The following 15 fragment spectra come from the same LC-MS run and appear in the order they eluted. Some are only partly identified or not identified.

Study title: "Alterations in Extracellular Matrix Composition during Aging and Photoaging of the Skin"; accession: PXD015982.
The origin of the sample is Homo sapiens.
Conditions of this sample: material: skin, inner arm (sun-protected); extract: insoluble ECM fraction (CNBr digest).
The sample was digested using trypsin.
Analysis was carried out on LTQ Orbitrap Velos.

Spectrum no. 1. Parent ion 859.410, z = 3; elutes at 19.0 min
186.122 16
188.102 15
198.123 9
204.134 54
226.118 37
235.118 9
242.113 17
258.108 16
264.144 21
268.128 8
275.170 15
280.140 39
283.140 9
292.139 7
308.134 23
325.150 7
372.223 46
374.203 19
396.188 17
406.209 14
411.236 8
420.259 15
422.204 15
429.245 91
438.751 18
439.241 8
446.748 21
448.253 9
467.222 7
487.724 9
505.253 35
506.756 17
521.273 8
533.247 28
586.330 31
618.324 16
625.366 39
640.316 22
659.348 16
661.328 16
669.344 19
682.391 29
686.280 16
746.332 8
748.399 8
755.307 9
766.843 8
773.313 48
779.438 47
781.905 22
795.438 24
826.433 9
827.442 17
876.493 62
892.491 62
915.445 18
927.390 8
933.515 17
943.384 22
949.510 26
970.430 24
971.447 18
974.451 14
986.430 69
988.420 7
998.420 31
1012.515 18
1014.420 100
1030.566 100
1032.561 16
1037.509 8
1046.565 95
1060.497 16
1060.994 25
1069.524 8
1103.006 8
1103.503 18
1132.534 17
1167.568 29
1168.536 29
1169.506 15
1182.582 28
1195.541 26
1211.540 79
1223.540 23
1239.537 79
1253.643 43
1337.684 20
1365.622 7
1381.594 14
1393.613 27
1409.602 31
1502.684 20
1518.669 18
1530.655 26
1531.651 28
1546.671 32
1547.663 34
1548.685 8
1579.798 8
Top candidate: GDRGENGSP(ox)GAPGAP(ox)GHPGPPGPVGPAGK
Confidence: weak
Alternatives: GDRGENGSP(ox)GAPGAPGHP(ox)GPPGPVGPAGK, very weak; GDRGENGSP(ox)GAPGAPGHPGPP(ox)GPVGPAGK, very weak
The peaks do not settle the modification site.
Labelled peaks, taking the likeliest candidate: 1030.566 is y(12)+; 1014.420 is b(11)+; 429.245 is y(5)+; 1239.537 is b(14)+; 1211.540 is a(14)+; 986.430 is a(11)+; 876.493 is y(10)+; 204.134 is y(2)+; 773.313 is b(8)+; 779.438 is y(9)+; 372.223 is y(4)+; 625.366 is y(7)+; 226.118 is int. GAP; 1547.663 is b(17)+ iso1; 1546.671 is b(17)+; 1409.602 is b(16)+; 682.391 is y(8)+; 533.247 is int. PGAP(ox)GH; 308.134 is int. P(ox)GH; 943.384 is b(10)+; 781.905 is y(18)++; 1337.684 is y(15)+; 669.344 is y(15)++; 438.751 is y(10)++; 1518.669 is a(17)+; 1103.503 is b(25)++ iso1; 933.515 is y(11)+; 242.113 is int. P(ox)GA; 396.188 is int. P(ox)GAPG; 186.122 is y(2)-H2O+; 258.108 is int. GSP(ox); 686.280 is b(7)+; 275.170 is y(3)+; 406.209 is int. PGPPG; 283.140 is int. GAPG; 755.307 is b(8)-H2O+; 448.253 is int. PPGPV; 1103.006 is b(25)++; 292.139 is int. GHP; 467.222 is int. P(ox)GAPGA

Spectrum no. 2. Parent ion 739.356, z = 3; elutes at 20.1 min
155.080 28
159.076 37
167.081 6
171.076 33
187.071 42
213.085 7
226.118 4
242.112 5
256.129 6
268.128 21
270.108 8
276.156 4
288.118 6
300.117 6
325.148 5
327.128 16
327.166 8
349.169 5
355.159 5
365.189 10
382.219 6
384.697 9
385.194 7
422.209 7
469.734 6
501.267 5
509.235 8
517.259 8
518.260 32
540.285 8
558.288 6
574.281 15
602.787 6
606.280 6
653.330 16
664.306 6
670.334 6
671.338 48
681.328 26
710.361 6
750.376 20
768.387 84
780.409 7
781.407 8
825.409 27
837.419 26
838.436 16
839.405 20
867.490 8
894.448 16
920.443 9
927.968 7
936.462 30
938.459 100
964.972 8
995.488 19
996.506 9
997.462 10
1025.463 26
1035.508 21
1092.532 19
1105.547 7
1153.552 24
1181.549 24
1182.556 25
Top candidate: GETGPAGRP(ox)GEVGPP(ox)GPP(ox)GPAGEK
Confidence: moderate
Alternatives: GETGP(ox)AGRPGEVGPP(ox)GPP(ox)GPAGEK, very weak
The peaks do not settle the modification site.
Labelled peaks, taking the likeliest candidate: 938.459 is y(10)+; 768.387 is y(8)+; 671.338 is y(7)+; 187.071 is b(2)+; 159.076 is a(2)+; 171.076 is int. P(ox)G; 518.260 is y(11)++; 936.462 is y(20)++; 155.080 is int. GP; 825.409 is y(9)+; 1025.463 is b(11)+; 1182.556 is b(13)+ iso1; 1181.549 is b(13)+; 1153.552 is a(13)+; 1035.508 is y(11)+; 268.128 is int. GPP(ox); 750.376 is y(8)-H2O+; 839.405 is b(9)+; 1092.532 is y(12)+; 327.128 is b(4)-H2O+; 653.330 is y(7)-H2O+; 997.462 is a(11)+; 920.443 is y(10)-H2O+; 384.697 is y(8)++; 540.285 is y(6)-H2O+; 327.166 is y(7)-H2O++; 964.972 is y(21)++; 270.108 is b(3)-H2O+; 256.129 is int. TGP; 300.117 is int. P(ox)GE; 382.219 is int. PAGR; 288.118 is b(3)+; 558.288 is y(6)+; 469.734 is y(10)++; 501.267 is y(5)+; 325.148 is int. GPP(ox)G; 355.159 is int. PAGE; 276.156 is y(2)+; 226.118 is int. GPA

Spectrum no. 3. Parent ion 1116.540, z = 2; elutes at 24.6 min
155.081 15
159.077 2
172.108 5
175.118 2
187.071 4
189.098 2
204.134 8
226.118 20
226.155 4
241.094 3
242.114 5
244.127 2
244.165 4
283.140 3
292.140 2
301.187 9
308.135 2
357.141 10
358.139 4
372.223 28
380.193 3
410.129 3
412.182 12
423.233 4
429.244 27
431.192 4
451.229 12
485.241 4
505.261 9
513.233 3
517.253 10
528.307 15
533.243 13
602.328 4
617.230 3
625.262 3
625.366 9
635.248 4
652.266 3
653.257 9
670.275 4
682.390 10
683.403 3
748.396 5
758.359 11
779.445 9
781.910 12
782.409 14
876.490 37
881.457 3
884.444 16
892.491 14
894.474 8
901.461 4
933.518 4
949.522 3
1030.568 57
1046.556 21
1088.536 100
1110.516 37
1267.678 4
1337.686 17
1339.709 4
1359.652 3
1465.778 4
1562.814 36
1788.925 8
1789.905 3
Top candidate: GENGSPGAPGAP(ox)GHPGPPGPVGPAGK
Confidence: moderate
Labelled peaks: 1030.568 is y(12)+; 876.490 is y(10)+; 1562.814 is y(18)+; 372.223 is y(4)+; 429.244 is y(5)+; 226.118 is int. PGA; 1337.686 is y(15)+; 528.307 is y(6)+; 155.081 is int. PG; 782.409 is y(18)++ iso1; 533.243 is int. PGAP(ox)GH; 781.910 is y(18)++; 451.229 is int. PGAPGA; 682.390 is y(8)+; 653.257 is b(8)-NH3+; 625.366 is y(7)+; 779.445 is y(9)+; 204.134 is y(2)+; 894.474 is y(21)++; 242.114 is int. GSP; 358.139 is b(4)+; 670.275 is b(8)+; 187.071 is b(2)+; 933.518 is y(11)+; 1465.778 is y(17)+; 283.140 is int. GAPG; 652.266 is b(8)-H2O+; 380.193 is int. PGAPG; 292.140 is int. GHP; 308.135 is int. P(ox)GH; 159.077 is a(2)+

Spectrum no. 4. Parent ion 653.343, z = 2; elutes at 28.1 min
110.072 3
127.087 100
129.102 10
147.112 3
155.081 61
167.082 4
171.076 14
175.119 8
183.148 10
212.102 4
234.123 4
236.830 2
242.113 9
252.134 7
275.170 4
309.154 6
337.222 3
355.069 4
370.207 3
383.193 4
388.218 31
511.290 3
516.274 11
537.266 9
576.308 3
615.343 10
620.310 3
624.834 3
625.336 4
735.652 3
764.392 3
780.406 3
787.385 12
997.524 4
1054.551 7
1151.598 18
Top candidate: GPPGPP(ox)GSAALPGSK
Confidence: very weak
Labelled peaks: 127.087 is a(2)+; 155.081 is b(2)+; 388.218 is y(4)+; 1151.598 is y(13)+; 171.076 is int. P(ox)G; 787.385 is b(10)-H2O+; 129.102 is y(1)-H2O+; 242.113 is int. PGS; 1054.551 is y(12)+; 252.134 is b(3)+; 309.154 is b(4)+; 997.524 is y(11)+; 625.336 is y(14)++ iso1; 234.123 is b(3)-H2O+; 370.207 is y(4)-H2O+; 147.112 is y(1)+; 576.308 is y(13)++; 624.834 is y(14)++

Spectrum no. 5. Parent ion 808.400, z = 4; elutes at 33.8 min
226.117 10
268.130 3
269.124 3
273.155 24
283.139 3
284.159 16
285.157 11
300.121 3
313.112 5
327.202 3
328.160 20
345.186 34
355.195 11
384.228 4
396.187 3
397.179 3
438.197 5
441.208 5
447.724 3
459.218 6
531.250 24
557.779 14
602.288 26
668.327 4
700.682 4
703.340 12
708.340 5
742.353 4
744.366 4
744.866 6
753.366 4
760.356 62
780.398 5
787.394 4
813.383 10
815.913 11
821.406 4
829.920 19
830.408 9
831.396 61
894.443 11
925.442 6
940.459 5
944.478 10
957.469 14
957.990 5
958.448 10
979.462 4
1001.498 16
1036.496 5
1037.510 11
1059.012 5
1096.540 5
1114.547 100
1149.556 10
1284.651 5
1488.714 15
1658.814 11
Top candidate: GESGKPGANGLSGERGPP(ox)GPQGLP(ox)GLAGTAGEP(ox)GR
Confidence: very weak
Alternatives: GESGKP(ox)GANGLSGERGPPGPQGLP(ox)GLAGTAGEP(ox)GR, very weak
The peaks do not settle the modification site.
Labelled peaks, taking the likeliest candidate: 1114.547 is y(12)+; 760.356 is y(8)+; 831.396 is y(9)+; 345.186 is y(3)+; 602.288 is y(6)+; 531.250 is y(5)+; 273.155 is int. SGK; 328.160 is y(3)-NH3+; 1001.498 is y(11)+; 284.159 is int. GLP(ox); 557.779 is y(12)++; 703.340 is y(7)+; 355.195 is int. P(ox)GLA; 285.157 is int. NGL; 226.117 is int. PQ; 944.478 is y(10)+; 813.383 is y(9)-H2O+; 459.218 is b(5)+; 1059.012 is b(23)++; 1284.651 is y(14)+; 441.208 is b(5)-H2O+; 313.112 is b(4)-H2O+; 1096.540 is y(12)-H2O+; 742.353 is y(8)-H2O+; 300.121 is int. GEP(ox); 396.187 is int. P(ox)GPQ; 283.139 is int. GPQ; 397.179 is int. PGANG; 268.130 is int. GPP(ox)

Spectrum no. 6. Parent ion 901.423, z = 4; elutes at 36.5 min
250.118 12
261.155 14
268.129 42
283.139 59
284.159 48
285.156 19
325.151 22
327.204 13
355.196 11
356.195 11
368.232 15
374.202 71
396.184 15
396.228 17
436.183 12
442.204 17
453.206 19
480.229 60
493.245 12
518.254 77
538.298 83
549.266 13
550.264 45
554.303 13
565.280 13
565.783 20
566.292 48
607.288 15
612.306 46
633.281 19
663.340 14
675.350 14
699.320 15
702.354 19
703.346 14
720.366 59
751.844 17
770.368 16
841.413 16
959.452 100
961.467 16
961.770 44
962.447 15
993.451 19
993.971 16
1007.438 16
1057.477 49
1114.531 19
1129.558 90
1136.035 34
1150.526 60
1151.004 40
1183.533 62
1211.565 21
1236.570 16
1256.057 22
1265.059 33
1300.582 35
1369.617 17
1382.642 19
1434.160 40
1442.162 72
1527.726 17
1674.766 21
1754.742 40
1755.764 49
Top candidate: GPP(ox)GPQGLP(ox)GLAGTAGEP(ox)GRDGNP(ox)GSDGLP(ox)GRDGSP(ox)GGK
Confidence: very weak
Labelled peaks: 959.452 is y(10)+; 1129.558 is y(12)+; 518.254 is y(6)+; 1442.162 is y(31)++; 374.202 is y(4)+; 1150.526 is y(24)++; 480.229 is y(10)++; 283.139 is int. GPQ; 720.366 is b(8)+; 1057.477 is y(22)++; 284.159 is int. GLP(ox); 566.292 is int. P(ox)GPQGL; 550.264 is b(6)+; 961.770 is y(31)+++; 268.129 is b(3)+; 1300.582 is y(28)++; 1265.059 is y(27)++; 325.151 is b(4)+; 1256.057 is y(27)-H2O++; 1114.531 is b(13)-NH3+; 633.281 is y(7)+; 453.206 is int. P(ox)GPQG; 702.354 is b(8)-H2O+; 442.204 is int. P(ox)GRD; 1236.570 is y(26)++; 607.288 is b(7)+; 396.184 is int. P(ox)GPQ; 261.155 is y(3)+; 703.346 is b(8)-NH3+; 565.280 is y(12)++; 250.118 is b(3)-H2O+; 356.195 is y(4)-H2O+; 355.196 is int. P(ox)GLA

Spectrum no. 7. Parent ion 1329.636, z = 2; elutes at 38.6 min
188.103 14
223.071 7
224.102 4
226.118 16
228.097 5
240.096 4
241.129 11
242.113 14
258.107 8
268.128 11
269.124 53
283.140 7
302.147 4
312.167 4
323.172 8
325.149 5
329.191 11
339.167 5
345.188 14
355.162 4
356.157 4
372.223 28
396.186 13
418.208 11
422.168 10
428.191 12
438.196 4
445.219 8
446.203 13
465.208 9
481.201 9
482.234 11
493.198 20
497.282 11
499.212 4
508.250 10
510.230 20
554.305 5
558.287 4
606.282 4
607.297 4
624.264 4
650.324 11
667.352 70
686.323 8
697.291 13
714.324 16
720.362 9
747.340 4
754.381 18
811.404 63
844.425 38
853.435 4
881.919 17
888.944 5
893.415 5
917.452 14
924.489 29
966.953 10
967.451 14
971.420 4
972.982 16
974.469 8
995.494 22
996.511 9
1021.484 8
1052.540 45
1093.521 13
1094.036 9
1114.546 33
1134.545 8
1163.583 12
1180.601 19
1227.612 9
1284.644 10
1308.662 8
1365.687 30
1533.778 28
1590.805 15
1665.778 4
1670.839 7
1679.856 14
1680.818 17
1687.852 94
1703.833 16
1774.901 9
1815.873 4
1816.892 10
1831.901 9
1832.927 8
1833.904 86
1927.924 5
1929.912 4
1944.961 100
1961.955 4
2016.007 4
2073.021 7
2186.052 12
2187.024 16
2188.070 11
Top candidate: GFPGNP(ox)GAP(ox)GSPGPAGQQGAIGSP(ox)GPAGPR
Confidence: strong
Labelled peaks: 1944.961 is y(22)+; 1687.852 is y(19)+; 667.352 is y(7)+; 811.404 is y(9)+; 269.124 is int. PGN; 1052.540 is y(12)+; 844.425 is y(19)++; 1365.687 is y(15)+; 924.489 is y(10)+; 1533.778 is y(17)+; 510.230 is int. PGNP(ox)GA; 1180.601 is y(13)+; 754.381 is y(8)+; 714.324 is b(8)+; 972.982 is y(22)++; 226.118 is int. GPA; 1590.805 is y(18)+; 242.113 is int. P(ox)GA; 697.291 is b(8)-NH3+; 396.186 is int. P(ox)GPAG; 1093.521 is y(25)++; 2186.052 is y(25)+; 1163.583 is y(13)-NH3+; 650.324 is y(7)-NH3+; 268.128 is int. P(ox)GP; 329.191 is y(3)+; 482.234 is int. PAGQQ; 497.282 is y(5)+; 508.250 is int. PGPAGQ; 1227.612 is y(28)++; 1831.901 is y(21)+; 1774.901 is y(20)+; 686.323 is a(8)+; 1308.662 is y(14)+; 258.107 is int. P(ox)GS; 323.172 is int. PGPA; 2073.021 is y(24)+; 1670.839 is y(19)-NH3+; 283.140 is int. GPAG; 339.167 is int. SPGP; 1927.924 is y(22)-NH3+; 554.305 is y(6)+; 228.097 is int. NP(ox); 355.162 is int. P(ox)GAP(ox); 240.096 is int. P(ox)GS-H2O; 499.212 is int. P(ox)GAP(ox)GS; 302.147 is b(3)+; 971.420 is b(11)+; 312.167 is y(3)-NH3+; 356.157 is int. NP(ox)GA; 2016.007 is y(23)+

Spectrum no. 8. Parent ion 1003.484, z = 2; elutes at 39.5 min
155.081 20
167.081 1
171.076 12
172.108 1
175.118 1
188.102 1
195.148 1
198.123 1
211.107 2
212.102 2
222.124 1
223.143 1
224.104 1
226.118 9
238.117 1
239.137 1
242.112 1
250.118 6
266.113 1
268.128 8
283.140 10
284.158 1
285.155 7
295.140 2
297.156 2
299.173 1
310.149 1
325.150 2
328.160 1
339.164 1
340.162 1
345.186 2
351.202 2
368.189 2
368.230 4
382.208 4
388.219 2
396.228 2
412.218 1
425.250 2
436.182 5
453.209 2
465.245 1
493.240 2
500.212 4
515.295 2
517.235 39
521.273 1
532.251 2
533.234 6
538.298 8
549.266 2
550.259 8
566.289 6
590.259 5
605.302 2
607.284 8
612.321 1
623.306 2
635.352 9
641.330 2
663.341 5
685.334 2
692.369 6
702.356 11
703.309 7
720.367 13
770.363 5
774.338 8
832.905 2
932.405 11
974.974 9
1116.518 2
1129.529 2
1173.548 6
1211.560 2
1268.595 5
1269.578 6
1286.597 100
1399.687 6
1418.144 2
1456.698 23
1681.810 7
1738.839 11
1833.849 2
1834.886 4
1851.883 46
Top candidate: GPP(ox)GPQGPP(ox)GEIGFP(ox)GQP(ox)GAK
Confidence: very weak
Labelled peaks: 1851.883 is y(19)+; 1456.698 is y(15)+; 155.081 is b(2)+; 1738.839 is y(18)+; 283.140 is int. GPQ; 974.974 is y(20)++; 607.284 is b(7)+; 268.128 is b(3)+; 550.259 is b(6)+; 1681.810 is y(17)+; 250.118 is b(3)-H2O+; 1173.548 is b(13)+; 533.234 is b(6)-NH3+; 1399.687 is y(14)+; 590.259 is b(7)-NH3+; 1834.886 is y(19)-NH3+; 453.209 is int. P(ox)GPQG; 493.240 is int. PP(ox)GPQ; 325.150 is b(4)+; 1116.518 is b(12)+; 1833.849 is y(19)-H2O+; 297.156 is a(4)+; 532.251 is b(6)-H2O+; 388.219 is y(4)+; 832.905 is y(17)-NH3++; 340.162 is int. GPQG; 242.112 is int. P(ox)GA

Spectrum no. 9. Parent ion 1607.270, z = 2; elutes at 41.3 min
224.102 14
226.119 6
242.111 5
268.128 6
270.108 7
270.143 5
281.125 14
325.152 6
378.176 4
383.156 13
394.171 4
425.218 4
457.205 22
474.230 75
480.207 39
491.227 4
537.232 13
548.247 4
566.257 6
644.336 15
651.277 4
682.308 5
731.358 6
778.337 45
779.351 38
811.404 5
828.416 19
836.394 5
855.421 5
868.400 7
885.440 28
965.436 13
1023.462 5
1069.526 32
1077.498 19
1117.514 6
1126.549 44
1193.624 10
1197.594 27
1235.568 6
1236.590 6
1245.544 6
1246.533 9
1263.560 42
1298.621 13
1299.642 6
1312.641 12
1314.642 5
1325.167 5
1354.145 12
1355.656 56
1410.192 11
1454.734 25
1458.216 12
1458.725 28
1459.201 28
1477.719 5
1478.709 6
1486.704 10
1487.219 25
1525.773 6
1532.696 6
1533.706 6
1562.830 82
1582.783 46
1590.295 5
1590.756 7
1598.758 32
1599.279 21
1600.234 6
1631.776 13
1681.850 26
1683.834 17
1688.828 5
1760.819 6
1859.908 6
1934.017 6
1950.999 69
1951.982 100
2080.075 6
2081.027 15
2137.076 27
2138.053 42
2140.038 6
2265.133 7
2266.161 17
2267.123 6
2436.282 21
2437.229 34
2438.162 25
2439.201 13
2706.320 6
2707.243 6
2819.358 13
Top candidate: GPSGPP(ox)GPDGNKGEP(ox)GVVGAVGTAGPSGPSGLP(ox)GER
Confidence: moderate
Labelled peaks: 474.230 is y(4)+; 1950.999 is y(22)+; 1355.656 is y(15)+; 1582.783 is y(18)+; 778.337 is b(9)+; 1126.549 is y(12)+; 1263.560 is b(14)+; 480.207 is int. PP(ox)GPD; 1069.526 is y(11)+; 1598.758 is parent-NH3++; 1458.725 is y(32)++ iso1; 885.440 is y(9)+; 1197.594 is y(13)+; 2137.076 is y(24)+; 1681.850 is y(19)+; 1454.734 is y(16)+; 457.205 is y(4)-NH3+; 828.416 is y(8)+; 1077.498 is b(12)+; 644.336 is y(6)+; 281.125 is b(4)-H2O+; 224.102 is b(3)-H2O+; 1631.776 is b(18)+; 537.232 is int. PP(ox)GPDG; 383.156 is int. P(ox)GPD; 1298.621 is y(14)+; 1458.216 is y(32)++; 1486.704 is y(33)++; 1246.533 is b(14)-NH3+; 270.108 is int. GPD; 868.400 is y(9)-NH3+; 2265.133 is y(25)+; 1533.706 is b(17)+ iso1; 1245.544 is b(14)-H2O+; 1235.568 is a(14)+; 1525.773 is y(17)+; 325.152 is int. GPP(ox)G; 226.119 is int. AGP; 566.257 is b(7)+; 1532.696 is b(17)+; 268.128 is int. GPP(ox); 731.358 is y(7)+; 1477.719 is y(33)-H2O++; 836.394 is b(19)-NH3++; 242.111 is b(3)+; 811.404 is y(8)-NH3+; 270.143 is int. P(ox)GV; 378.176 is b(5)-H2O+; 491.227 is b(6)-H2O+; 548.247 is b(7)-H2O+

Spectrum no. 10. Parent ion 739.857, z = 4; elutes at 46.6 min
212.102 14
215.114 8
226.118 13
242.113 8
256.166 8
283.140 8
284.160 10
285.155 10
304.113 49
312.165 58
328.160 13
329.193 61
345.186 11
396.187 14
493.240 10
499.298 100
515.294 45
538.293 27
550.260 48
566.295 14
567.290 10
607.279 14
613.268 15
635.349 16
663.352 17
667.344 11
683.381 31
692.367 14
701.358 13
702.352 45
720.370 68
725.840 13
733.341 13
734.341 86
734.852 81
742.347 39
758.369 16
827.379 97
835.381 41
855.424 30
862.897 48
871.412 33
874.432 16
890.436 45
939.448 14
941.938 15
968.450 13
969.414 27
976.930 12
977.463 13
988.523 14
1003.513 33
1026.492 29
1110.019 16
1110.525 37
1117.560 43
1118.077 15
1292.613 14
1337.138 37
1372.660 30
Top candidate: GPP(ox)GPQGLP(ox)GLAGTAGEP(ox)GRDGNPGSDGLPGR
Confidence: very weak
Labelled peaks: 499.298 is y(5)+; 827.379 is y(17)++; 734.341 is y(15)++; 720.370 is b(8)+; 329.193 is y(3)+; 312.165 is y(3)-NH3+; 862.897 is y(18)++; 550.260 is b(6)+; 890.436 is b(10)+; 702.352 is b(8)-H2O+; 1110.525 is y(24)-NH3++; 1003.513 is b(11)+; 855.424 is y(9)+; 1026.492 is y(11)+; 1110.019 is y(24)-H2O++; 758.369 is y(8)+; 613.268 is int. P(ox)GRDGN; 941.938 is y(20)++; 212.102 is int. NP; 566.295 is int. P(ox)GPQGL; 607.279 is b(7)+; 692.367 is a(8)+; 396.187 is int. P(ox)GPQ; 725.840 is y(15)-NH3++; 968.450 is y(21)-H2O++; 226.118 is int. PQ; 977.463 is y(21)++; 701.358 is y(7)+; 284.160 is int. GLP(ox); 493.240 is int. PP(ox)GPQ; 215.114 is y(2)-NH3+; 242.113 is int. PGS; 283.140 is int. GPQ

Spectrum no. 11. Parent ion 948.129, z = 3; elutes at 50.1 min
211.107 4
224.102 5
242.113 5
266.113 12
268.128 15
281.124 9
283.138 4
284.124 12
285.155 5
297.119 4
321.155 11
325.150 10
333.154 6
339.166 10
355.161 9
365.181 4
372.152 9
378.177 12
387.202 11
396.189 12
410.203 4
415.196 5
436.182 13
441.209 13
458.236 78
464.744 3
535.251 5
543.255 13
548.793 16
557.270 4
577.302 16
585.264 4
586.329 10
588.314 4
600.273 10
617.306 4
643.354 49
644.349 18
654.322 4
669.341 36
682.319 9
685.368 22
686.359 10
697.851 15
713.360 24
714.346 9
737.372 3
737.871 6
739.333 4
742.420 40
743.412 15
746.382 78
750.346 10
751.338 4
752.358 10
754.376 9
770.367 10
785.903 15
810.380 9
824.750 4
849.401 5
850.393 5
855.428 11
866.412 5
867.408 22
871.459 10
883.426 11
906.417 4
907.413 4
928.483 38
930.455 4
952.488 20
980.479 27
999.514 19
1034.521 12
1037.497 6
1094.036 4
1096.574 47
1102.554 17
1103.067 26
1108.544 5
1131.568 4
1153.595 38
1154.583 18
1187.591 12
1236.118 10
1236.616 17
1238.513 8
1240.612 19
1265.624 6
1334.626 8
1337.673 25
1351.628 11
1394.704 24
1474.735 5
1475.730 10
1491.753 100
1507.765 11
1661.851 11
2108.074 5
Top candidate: GEQGPP(ox)GPP(ox)GFQGLPGPSGPAGEVGKPGER
Confidence: moderate
Labelled peaks: 1491.753 is y(16)+; 458.236 is y(4)+; 746.382 is y(16)++; 643.354 is y(6)+; 1096.574 is y(11)+; 742.420 is y(7)+; 928.483 is y(9)+; 1153.595 is y(12)+; 669.341 is y(14)++; 1337.673 is y(14)+; 1394.704 is y(15)+; 999.514 is y(10)+; 1240.612 is y(13)+; 1102.554 is y(23)++; 1236.616 is y(26)++ iso1; 548.793 is y(11)++; 577.302 is y(12)++; 268.128 is int. GPP(ox); 697.851 is y(15)++; 441.209 is y(4)-NH3+; 543.255 is int. PP(ox)GFQ; 266.113 is int. PGE-H2O; 1187.591 is y(25)++; 396.189 is int. QGPP(ox); 284.124 is int. PGE; 1661.851 is y(18)+; 1351.628 is b(14)+; 339.166 is int. PGPS; 871.459 is y(8)+; 600.273 is int. PP(ox)GFQG; 586.329 is y(5)+; 1236.118 is y(26)++; 325.150 is int. GPP(ox)G; 355.161 is int. PAGE; 372.152 is b(4)+; 1334.626 is b(29)++; 333.154 is int. GFQ; 737.871 is y(16)-NH3++; 224.102 is int. GPS-H2O; 535.251 is int. PP(ox)GPP(ox)G; 1474.735 is y(16)-NH3+; 415.196 is int. PP(ox)GF; 242.113 is int. GPS; 285.155 is y(5)-NH3++; 297.119 is b(3)-H2O+; 585.264 is int. P(ox)GPP(ox)GF; 283.138 is int. QGP; 365.181 is int. PP(ox)GP; 1094.036 is y(23)-NH3++; 211.107 is int. PP(ox); 410.203 is int. PSGPA; 737.372 is y(16)-H2O++; 464.744 is y(9)++

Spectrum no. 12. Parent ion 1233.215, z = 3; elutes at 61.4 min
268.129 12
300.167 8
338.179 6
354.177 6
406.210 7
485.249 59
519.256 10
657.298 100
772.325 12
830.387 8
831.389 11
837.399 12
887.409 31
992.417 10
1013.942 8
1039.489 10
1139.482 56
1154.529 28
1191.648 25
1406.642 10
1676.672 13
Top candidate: GPQGHQGPAGPP(ox)GPP(ox)GPPGPPGVSGGGYDFGYDGDFYR
Confidence: very weak
Alternatives: GPQGHQGPAGPP(ox)GPPGPPGPP(ox)GVSGGGYDFGYDGDFYR, very weak; GPQGHQGPAGPP(ox)GPPGPP(ox)GPPGVSGGGYDFGYDGDFYR, very weak
The peaks do not settle the modification site.
Labelled peaks, taking the likeliest candidate: 657.298 is y(5)+; 485.249 is y(3)+; 1139.482 is y(9)+; 887.409 is b(10)+; 1154.529 is b(13)+; 772.325 is y(6)+; 268.129 is int. GPP(ox); 519.256 is int. PP(ox)GPPG; 992.417 is y(8)+; 830.387 is b(9)+; 406.210 is int. PGPPG; 338.179 is y(2)+; 354.177 is int. QGPA

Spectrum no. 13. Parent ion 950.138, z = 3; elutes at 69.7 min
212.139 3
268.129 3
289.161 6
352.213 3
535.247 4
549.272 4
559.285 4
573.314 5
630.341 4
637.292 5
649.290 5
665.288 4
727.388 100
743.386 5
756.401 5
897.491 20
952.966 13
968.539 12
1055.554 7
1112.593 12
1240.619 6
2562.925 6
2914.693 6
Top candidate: GFTGLQGLP(ox)GPP(ox)GPNGEQGSAGIPGPFGPR
Confidence: very weak
Labelled peaks: 727.388 is y(7)+; 897.491 is y(9)+; 952.966 is y(20)++; 1112.593 is y(12)+; 968.539 is y(10)+; 1055.554 is y(11)+; 1240.619 is y(13)+; 573.314 is y(5)+; 756.401 is b(8)-H2O+; 535.247 is int. P(ox)GPP(ox)GP; 630.341 is y(6)+; 268.129 is int. P(ox)GP

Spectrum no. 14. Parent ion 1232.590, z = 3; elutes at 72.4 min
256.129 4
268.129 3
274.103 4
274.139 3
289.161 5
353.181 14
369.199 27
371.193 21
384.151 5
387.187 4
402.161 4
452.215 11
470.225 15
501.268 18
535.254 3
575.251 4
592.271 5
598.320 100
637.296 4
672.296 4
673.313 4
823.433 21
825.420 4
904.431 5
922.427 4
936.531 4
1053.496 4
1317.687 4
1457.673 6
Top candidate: TGDAGPVGPP(ox)GP(ox)P(ox)GPPGPPGPPSAGFDFSFLPQPPQEK
Confidence: very weak
Labelled peaks: 598.320 is y(5)+; 823.433 is y(7)+; 501.268 is y(4)+; 353.181 is int. PPSA; 452.215 is int. PPQE; 384.151 is b(5)-H2O+; 637.296 is b(8)-H2O+; 256.129 is int. PSA; 1317.687 is y(11)+; 274.103 is b(3)+; 922.427 is b(11)+; 387.187 is y(3)-NH3+; 402.161 is b(5)+; 575.251 is int. PSAGFD; 268.129 is int. GPP(ox); 535.254 is int. P(ox)P(ox)GPPG

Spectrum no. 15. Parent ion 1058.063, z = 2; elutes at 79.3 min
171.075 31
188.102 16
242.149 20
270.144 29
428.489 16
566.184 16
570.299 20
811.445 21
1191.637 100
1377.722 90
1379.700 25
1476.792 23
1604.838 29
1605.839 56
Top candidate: no peptide assigned